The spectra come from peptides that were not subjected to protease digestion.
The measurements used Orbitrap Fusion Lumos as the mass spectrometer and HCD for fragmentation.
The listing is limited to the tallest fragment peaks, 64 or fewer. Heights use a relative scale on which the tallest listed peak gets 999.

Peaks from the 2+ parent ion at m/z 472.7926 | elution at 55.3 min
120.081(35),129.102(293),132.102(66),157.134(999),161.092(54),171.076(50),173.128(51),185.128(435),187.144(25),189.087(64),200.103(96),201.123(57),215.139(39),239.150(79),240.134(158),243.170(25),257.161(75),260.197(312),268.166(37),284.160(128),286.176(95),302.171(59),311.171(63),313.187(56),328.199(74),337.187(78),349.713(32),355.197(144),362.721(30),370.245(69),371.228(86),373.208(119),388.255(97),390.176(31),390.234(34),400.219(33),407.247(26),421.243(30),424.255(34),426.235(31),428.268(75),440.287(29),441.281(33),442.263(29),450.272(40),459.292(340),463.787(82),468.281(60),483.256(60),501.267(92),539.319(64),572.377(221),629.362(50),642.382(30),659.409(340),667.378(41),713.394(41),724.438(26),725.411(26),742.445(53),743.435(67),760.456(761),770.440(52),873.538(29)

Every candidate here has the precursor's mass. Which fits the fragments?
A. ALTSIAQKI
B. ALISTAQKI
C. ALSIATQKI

The answer is A. Matching b and y ions: 12 for A, 8 for B and 7 for C.

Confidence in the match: 99%
Peak identities:
132.10 y1
157.13 a2
161.09 internal TS-CO
171.08 internal TS-H2O
173.13 internal SI-CO
185.13 b2
187.14 internal LT-CO
189.09 internal TS
200.10 internal AQ
201.12 internal SI
215.14 internal LT
243.17 y2-NH3
257.16 internal QK
260.20 y2
268.17 b3-H2O
284.16 internal LTS-H2O
286.18 b3
302.17 internal LTS
313.19 internal IAQ
328.20 internal AQK
355.20 b4-H2O
370.25 y3-H2O
371.23 y3-NH3
373.21 b4
388.26 y3
400.22 internal SIAQ
407.25 b8²⁺
428.27 y8-H2O²⁺
441.28 y4-H2O
442.26 y4-NH3
459.29 y4
463.79 prec-H2O²⁺
468.28 b5-H2O
539.32 b6-H2O
572.38 y5
642.38 y6-NH3
659.41 y6
667.38 b7-H2O
742.45 y7-H2O
743.44 y7-NH3
760.46 y7
873.54 y8